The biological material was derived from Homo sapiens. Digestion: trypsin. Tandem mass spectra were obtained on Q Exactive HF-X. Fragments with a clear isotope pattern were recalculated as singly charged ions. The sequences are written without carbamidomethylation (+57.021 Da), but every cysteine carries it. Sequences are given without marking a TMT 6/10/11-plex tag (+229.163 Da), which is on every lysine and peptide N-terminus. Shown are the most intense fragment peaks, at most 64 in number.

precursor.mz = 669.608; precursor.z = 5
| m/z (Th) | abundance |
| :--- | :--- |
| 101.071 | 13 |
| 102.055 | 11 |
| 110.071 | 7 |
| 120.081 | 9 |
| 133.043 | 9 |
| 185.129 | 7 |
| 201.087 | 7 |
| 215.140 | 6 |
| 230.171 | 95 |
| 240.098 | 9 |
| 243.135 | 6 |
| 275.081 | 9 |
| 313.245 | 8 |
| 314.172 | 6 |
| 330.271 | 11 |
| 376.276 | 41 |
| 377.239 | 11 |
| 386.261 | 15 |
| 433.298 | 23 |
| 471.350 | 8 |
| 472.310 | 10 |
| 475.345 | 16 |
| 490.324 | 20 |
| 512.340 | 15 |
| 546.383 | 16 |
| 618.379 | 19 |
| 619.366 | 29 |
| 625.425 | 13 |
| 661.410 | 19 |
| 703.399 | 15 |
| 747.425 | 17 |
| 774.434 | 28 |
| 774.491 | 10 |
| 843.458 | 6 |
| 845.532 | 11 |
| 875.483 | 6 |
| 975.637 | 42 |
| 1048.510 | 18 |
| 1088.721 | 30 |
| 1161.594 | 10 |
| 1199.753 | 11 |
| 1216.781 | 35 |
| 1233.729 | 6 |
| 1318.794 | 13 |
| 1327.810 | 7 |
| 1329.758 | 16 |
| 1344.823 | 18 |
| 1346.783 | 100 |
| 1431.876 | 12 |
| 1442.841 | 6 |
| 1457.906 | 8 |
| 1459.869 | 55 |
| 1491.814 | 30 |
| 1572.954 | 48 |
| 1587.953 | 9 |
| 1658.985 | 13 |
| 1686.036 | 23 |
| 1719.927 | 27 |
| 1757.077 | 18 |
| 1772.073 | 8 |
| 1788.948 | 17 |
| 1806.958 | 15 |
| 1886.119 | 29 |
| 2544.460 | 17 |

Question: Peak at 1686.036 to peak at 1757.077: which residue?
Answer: Gap: 71.041 | Match: alanine (A) | Residue mass: 71.037

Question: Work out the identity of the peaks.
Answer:
376.28,y(1)
433.30,y(2)
618.38,y(4)
975.64,y(5)
1088.72,y(6)
1216.78,y(7)
1587.95,y(10)
1658.99,y(11)
1772.07,y(12)
377.24,b(1)
490.32,b(2)
619.37,b(3)
747.43,b(4)
875.48,b(5)
1346.78,b(7)
1459.87,b(8)
1572.95,b(9)
1686.04,b(10)
1757.08,b(11)
1886.12,b(12)
1199.75,y(7)-NH3
1327.81,y(8)-H2O
472.31,b(2)-H2O
1329.76,b(7)-NH3
1442.84,b(8)-NH3
1318.79,a(7)
1431.88,a(8)
185.13,internal LA
201.09,internal AE
215.14,internal LE-CO
243.14,internal LE
314.17,internal LAE
471.35,internal KI
101.07,Q immonium
102.06,E immonium
120.08,F immonium
230.17,intact tag

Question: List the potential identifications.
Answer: FLEQQNKILLAELEQLKGQGK
Reliability: 0.99
Alternative assignments: none

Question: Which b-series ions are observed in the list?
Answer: b1, b2, b3, b4, b5, b7, b8, b9, b10, b11 and b12.